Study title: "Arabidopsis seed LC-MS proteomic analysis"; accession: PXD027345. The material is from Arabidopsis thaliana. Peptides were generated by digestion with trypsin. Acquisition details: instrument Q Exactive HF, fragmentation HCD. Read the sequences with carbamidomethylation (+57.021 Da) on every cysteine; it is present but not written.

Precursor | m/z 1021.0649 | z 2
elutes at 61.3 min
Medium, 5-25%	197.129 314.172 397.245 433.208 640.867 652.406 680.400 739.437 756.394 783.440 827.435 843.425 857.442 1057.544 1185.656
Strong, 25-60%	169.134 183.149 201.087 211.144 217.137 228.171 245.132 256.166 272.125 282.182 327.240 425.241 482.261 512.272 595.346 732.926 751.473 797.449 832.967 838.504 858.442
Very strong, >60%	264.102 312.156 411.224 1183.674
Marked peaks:
264.102 y2 +MN
858.442 y8
228.171 b2 +VK
327.240 b3 +V
751.473 b7
838.504 b8 +S
1183.674 b11 +PTF
640.867 b12²⁺ +P
732.926 b14²⁺ +LA
797.449 b15²⁺ +E
832.967 b16²⁺ +A
211.144 b2-NH3
272.125 int(AEA)
282.182 int(PLA)
312.156 int(PVD)
314.172 int(LAE)
411.224 int(VPVD)
425.241 int(PVDI)
433.208 int(SPTF)
482.261 int(PLAEA)
512.272 int(PVDIS)
595.346 int(PLAEAL)
Assignment: VKVPVDISPTFPLAEALMN (0.90)
Mods: none | Formula: C94H153N21O27S | Mass error: +9.2 ppm | Cleavages seen: 10 of 18 | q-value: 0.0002 | Precursor neutral mass: 2040.115 Da | Residues the ladder does not order: V1-K2, P4-I7, P9-F11, L13-A14, M18-N19